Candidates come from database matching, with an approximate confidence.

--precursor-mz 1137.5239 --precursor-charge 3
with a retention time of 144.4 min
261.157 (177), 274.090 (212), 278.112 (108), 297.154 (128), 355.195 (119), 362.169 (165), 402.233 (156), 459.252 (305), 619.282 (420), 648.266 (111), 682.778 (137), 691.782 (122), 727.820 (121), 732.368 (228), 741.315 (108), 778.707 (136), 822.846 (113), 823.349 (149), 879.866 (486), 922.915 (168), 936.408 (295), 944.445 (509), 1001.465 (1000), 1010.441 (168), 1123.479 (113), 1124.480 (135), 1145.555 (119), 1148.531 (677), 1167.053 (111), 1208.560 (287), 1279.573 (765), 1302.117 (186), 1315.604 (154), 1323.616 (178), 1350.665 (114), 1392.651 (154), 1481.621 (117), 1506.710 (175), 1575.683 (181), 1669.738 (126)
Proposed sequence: LFPSGLNQEEMHGDSVYNIMFGPDIC[+57.0215]GPGTK, 90%
Chemical formula: C149H224N38O48S3; Monoisotopic mass: 3409.5417 Da; Explained intensity: 55%; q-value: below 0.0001; Source protein: Calreticulin (CALR, A0A671VE88); Position in protein: 113-143; Species: Sparus aurata; Measured neutral mass: 3409.550 Da; Order taken from the database: L1-F2, P3-Y17, P23-D24, P28-K31
Fragment assignments:
261.157 (177) b2, 274.090 (212) ?, 278.112 (108) int(YN), 297.154 (128) ?, 355.195 (119) int(PSGL), 362.169 (165) ?, 402.233 (156) y4, 459.252 (305) y5, 619.282 (420) y6, 648.266 (111) ?, 682.778 (137) ?, 691.782 (122) ?, 727.820 (121) ?, 732.368 (228) y7, 741.315 (108) ?, 778.707 (136) ?, 822.846 (113) ?, 823.349 (149) ?, 879.866 (486) ?, 922.915 (168) ?, 936.408 (295) ?, 944.445 (509) y9, 1001.465 (1000) y10, 1010.441 (168) ?, 1123.479 (113) b20-NH3 2+, 1124.480 (135) ?, 1145.555 (119) ?, 1148.531 (677) y11, 1167.053 (111) ?, 1208.560 (287) ?, 1279.573 (765) y12, 1302.117 (186) ?, 1315.604 (154) ?, 1323.616 (178) ?, 1350.665 (114) ?, 1392.651 (154) y13, 1481.621 (117) ?, 1506.710 (175) y14, 1575.683 (181) y29 2+, 1669.738 (126) ?

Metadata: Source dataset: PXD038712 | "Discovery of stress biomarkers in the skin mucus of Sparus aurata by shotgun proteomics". Organism: Sparus aurata. The peptides result from digestion with trypsin. Instrument | Q Exactive.